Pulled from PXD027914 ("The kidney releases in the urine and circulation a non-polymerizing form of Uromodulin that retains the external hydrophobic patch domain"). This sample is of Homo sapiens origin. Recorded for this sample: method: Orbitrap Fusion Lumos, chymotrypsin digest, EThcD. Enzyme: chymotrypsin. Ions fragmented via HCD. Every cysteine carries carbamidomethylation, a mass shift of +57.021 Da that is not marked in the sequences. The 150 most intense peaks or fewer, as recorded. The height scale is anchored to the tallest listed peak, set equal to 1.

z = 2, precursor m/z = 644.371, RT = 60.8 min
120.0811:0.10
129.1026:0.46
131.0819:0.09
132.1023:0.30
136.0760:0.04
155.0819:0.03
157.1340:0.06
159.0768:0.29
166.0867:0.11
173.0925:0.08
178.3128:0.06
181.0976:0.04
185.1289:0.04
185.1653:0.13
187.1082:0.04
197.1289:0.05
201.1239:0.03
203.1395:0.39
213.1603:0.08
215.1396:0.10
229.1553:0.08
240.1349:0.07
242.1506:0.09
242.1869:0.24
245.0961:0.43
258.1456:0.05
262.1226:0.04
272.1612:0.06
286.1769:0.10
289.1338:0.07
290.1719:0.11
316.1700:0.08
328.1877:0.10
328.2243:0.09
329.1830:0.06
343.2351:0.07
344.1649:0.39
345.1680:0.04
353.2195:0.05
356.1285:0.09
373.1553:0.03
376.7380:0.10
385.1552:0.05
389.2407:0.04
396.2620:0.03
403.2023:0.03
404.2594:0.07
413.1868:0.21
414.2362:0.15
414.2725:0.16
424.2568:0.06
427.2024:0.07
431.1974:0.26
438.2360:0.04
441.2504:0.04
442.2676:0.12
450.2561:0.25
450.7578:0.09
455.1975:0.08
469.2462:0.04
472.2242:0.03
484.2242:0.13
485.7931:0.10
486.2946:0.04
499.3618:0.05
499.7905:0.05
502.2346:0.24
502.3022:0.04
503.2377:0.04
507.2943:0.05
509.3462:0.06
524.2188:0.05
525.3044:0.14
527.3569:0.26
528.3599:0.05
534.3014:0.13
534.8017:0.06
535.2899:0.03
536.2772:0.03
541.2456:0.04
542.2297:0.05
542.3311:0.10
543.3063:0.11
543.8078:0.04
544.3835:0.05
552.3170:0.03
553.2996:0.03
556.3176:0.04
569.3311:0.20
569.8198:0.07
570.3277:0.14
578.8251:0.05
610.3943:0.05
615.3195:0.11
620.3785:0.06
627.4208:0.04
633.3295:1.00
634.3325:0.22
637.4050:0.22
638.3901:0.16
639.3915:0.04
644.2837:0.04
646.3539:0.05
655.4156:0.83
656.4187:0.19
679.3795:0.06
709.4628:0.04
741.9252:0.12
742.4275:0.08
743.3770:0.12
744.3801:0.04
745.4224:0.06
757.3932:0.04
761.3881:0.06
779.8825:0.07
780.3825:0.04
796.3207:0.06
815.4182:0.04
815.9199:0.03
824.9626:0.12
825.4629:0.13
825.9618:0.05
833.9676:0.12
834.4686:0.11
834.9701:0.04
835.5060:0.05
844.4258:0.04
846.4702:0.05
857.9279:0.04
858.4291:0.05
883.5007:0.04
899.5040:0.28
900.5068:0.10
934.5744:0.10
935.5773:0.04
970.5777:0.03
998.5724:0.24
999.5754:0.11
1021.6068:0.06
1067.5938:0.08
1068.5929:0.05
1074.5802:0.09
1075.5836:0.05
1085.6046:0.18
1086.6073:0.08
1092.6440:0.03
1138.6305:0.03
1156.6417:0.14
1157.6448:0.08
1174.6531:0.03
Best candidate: LKTALQPM[Oxidation]VSAL (0.99)
Elemental formula: C57H102N14O17S
Calculated monoisotopic mass: 1286.7268 Da
Intensity explained: 65%
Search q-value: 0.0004
From protein: Uromodulin (UMOD, P07911)
Location: 435-446
Protein's organism: Homo sapiens
Residues whose order the peaks leave open: none
Labelled peaks:
mz,ion
131.0819,int(SA-CO)
132.1023,y1
155.0819,int(TA-H2O)
159.0768,int(SA)
173.0925,int(TA)
185.1289,y2-H2O
187.1082,int(VS)
203.1395,y2
240.1349,int(VSA-H2O)
242.1506,int(LQ)
242.1869,b2
245.0961,int(PM[Oxidation])
258.1456,int(VSA)
272.1612,y3-H2O
286.1769,int(TAL)
290.1719,y3
343.2351,b3
344.1649,int(PM[Oxidation]V)
345.1680,int(PM[Oxidation]V) M+1
373.1553,int(QPM[Oxidation])
376.7380,b7++
389.2407,y4
396.2620,b4-H2O
414.2362,int(TALQ)
414.2725,b4
431.1974,int(PM[Oxidation]VS)
441.2504,b8-H2O++
450.2561,b8++
450.7578,b8++ M+1
472.2242,int(QPM[Oxidation]V)
499.3618,a5
499.7905,b9++
502.2346,int(PM[Oxidation]VSA)
503.2377,int(PM[Oxidation]VSA) M+1
509.3462,b5-H2O
527.3569,b5
528.3599,b5 M+1
534.3014,b10-H2O++
534.8017,b10-H2O++ M+1
536.2772,y5
543.3063,b10++
543.8078,b10++ M+1
569.3311,y6-CH4SO
569.8198,b11-H2O++
578.8251,b11++
615.3195,y6-H2O
627.4208,a6
633.3295,y6
634.3325,y6 M+1
637.4050,b6-H2O
638.3901,b6-NH3
639.3915,b6-NH3 M+1
655.4156,b6
656.4187,b6 M+1
743.3770,y7-H2O
744.3801,y7-H2O M+1
761.3881,y7
835.5060,b8-CH4SO
899.5040,b8
900.5068,b8 M+1
934.5744,b9-CH4SO
935.5773,b9-CH4SO M+1
970.5777,a9
998.5724,b9
999.5754,b9 M+1
1021.6068,b10-CH4SO
1067.5938,b10-H2O
1068.5929,b10-H2O M+1
1085.6046,b10
1086.6073,b10 M+1
1092.6440,b11-CH4SO
1138.6305,b11-H2O
1156.6417,b11
1157.6448,b11 M+1
1174.6531,y11